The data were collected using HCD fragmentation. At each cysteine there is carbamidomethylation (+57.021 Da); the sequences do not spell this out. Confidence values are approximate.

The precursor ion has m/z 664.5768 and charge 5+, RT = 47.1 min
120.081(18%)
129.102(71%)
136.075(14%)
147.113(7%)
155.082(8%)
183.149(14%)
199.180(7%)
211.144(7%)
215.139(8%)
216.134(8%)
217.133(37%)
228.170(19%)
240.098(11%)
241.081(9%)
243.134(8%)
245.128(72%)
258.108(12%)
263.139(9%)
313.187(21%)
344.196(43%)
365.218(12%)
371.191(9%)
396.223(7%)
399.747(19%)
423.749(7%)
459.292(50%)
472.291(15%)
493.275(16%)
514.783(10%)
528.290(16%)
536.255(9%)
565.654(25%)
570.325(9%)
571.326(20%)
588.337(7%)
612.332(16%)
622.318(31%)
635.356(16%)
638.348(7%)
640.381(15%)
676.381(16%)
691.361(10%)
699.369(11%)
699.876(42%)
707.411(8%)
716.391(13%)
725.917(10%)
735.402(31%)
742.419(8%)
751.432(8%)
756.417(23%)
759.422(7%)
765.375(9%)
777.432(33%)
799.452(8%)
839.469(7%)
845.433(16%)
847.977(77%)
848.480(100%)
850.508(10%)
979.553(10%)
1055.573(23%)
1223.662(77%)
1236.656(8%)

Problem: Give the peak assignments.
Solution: y1 at 147.11; y4 at 459.29; y5 at 588.34; y6 at 716.39; y7 at 845.43; y9 at 1055.57; y9++ at 528.29; y11 at 1223.66; y11++ at 612.33; y12++ at 676.38; y13++ at 725.92; y14++ at 799.45; y15++ at 847.98; y15+++ at 565.65; b5+++ at 216.13; b6 at 777.43; b9++ at 514.78; b10++ at 571.33; b11++ at 635.36; b12++ at 699.88; b13++ at 756.42; y1-H2O at 129.10; y5-H2O at 570.33; y6-NH3 at 699.37; y15-NH3++ at 839.47; b6-H2O at 759.42; b12-NH3++ at 691.36; internal PG at 155.08; internal IP-CO at 183.15; internal IP at 211.14; internal EL-CO at 215.14; internal PF-CO at 217.13; internal VK at 228.17; internal QE-H2O at 240.10; internal EL at 243.13; internal PF at 245.13; internal QE at 258.11; internal PSK at 313.19; internal PFV at 344.20; internal PPGL at 365.22; internal LQE at 371.19; internal PGLQ at 396.22; internal PFVK at 472.29; internal PPGLQ at 493.28; internal KEFM at 536.26; internal PPGLQE at 622.32; internal PGLQEL at 638.35; internal PFVKPA at 640.38; F immonium at 120.08; y15++ iso1 at 848.48

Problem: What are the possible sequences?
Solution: KLKEFMPPGLQELIPFVKPAPIEQEPSKK
How sure: confident, 99%

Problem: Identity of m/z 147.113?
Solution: m/z 147.113 = y1; the last residue (K), charge 1+.

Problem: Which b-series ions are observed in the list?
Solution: b5, b6, b9, b10, b11, b12 and b13.

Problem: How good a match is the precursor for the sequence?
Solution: m/z (calc) = 664.5765; error = +0.4 ppm.